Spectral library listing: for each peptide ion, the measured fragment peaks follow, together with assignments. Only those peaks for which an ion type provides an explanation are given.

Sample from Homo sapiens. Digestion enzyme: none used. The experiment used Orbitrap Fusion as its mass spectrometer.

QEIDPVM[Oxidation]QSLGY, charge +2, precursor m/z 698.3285
136.08|52 [immonium Y]
182.08|78 [y1]
230.11|20 [a2]
239.10|91 [y2]
258.11|41 [b2]
276.10|48 [internal M[Oxidation]Q]
326.17|20 [internal IDP]
344.16|67 [internal PVM[Oxidation]]
352.19|14 [y3]
459.19|16 [internal DPVM[Oxidation]]
468.21|91 [b4-H2O]
472.22|31 [internal PVM[Oxidation]Q]
486.22|37 [b4]
559.26|26 [internal PVM[Oxidation]QS]
566.25|28 [b5-NH3]
583.27|18 [b5]
664.33|63 [b6-H2O]
682.34|100 [b6]
811.37|18 [b7-H2O]
829.38|65 [b7]
980.47|14 [b9-CH4SO]
1026.46|20 [b9-H2O]
1044.47|15 [b9]
Match confidence: high

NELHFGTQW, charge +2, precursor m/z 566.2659
102.05|14 [immonium E]
110.07|100 [immonium H]
120.08|41 [immonium F]
159.09|69 [immonium W]
205.10|56 [y1]
216.10|36 [a2]
244.09|21 [b2]
285.14|14 [internal HF]
315.15|24 [y2-H2O]
316.13|23 [y2-NH3]
398.22|16 [internal LHF]
494.24|56 [b4]
613.31|24 [a5]
641.31|30 [b5]
698.33|15 [b6]
771.38|19 [a7]
781.36|43 [b7-H2O]
799.38|42 [b7]
927.44|19 [b8]
Match confidence: high

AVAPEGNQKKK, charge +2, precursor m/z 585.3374
129.10|15 [y1-H2O]
143.12|38 [a2]
147.11|8 [y1]
171.11|46 [b2]
403.30|7 [y3]
464.77|77 [y8 2+]
500.28|18 [y9 2+]
702.43|14 [y6]
831.47|18 [y7]
928.52|100 [y8]
999.55|33 [y9]
Match confidence: high

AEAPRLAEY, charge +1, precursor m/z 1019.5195
201.09|5 [b2]
497.28|4 [a5]
525.28|26 [b5]
610.37|10 [a6]
621.33|9 [b6-NH3]
634.32|6 [y5-NH3]
638.36|8 [b6]
681.41|5 [a7]
692.37|5 [b7-NH3]
709.40|7 [b7]
731.37|11 [y6-NH3]
748.40|22 [y6]
802.41|6 [y7-NH3]
810.45|8 [a8]
819.44|100 [y7]
838.44|33 [b8]
1002.50|6 [parent-NH3]
Match confidence: high

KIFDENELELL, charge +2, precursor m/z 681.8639
102.06|15 [immonium E]
120.08|5 [immonium F]
132.10|17 [y1]
215.14|10 [internal EL-CO]
243.13|13 [internal EL]
244.09|6 [internal EN]
245.19|33 [y2]
357.18|6 [internal NEL]
389.26|7 [b3]
438.71|5 [b7 2+]
486.22|5 [internal ENEL]
488.16|8 [internal DENE]
504.28|12 [b4]
506.19|5 [internal FDEN]
615.32|5 [b5-H2O]
633.33|13 [b5]
730.34|6 [b6-NH3]
747.37|18 [b6]
848.42|12 [a7]
858.40|11 [b7-H2O]
859.39|17 [b7-NH3]
876.41|100 [b7]
961.50|11 [a8]
971.48|8 [b8-H2O]
972.47|8 [b8-NH3]
989.50|53 [b8]
1090.54|17 [a9]
1100.53|13 [b9-H2O]
1101.51|11 [b9-NH3]
1118.54|98 [b9]
1231.62|8 [b10]
Match confidence: high

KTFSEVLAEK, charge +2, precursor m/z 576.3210
102.05|11 [immonium E]
120.08|14 [immonium F]
129.10|100 [y1-H2O]
130.09|9 [y1-NH3]
147.11|25 [y1]
173.09|6 [internal AE-CO]
201.09|12 [internal AE]
230.15|8 [b2]
258.14|14 [y2-H2O]
316.15|8 [internal SEV]
347.19|20 [y3]
460.28|24 [y4]
463.22|10 [internal FSEV]
465.20|9 [internal TFSE]
559.34|19 [y5]
567.32|19 [parent-H2O 2+]
567.81|13 [parent-NH3 2+]
692.36|13 [b6]
775.42|45 [y7]
805.45|15 [b7]
876.49|7 [b8]
904.48|6 [y8-H2O]
922.49|76 [y8]
1005.53|23 [b9]
1023.54|76 [y9]
Match confidence: high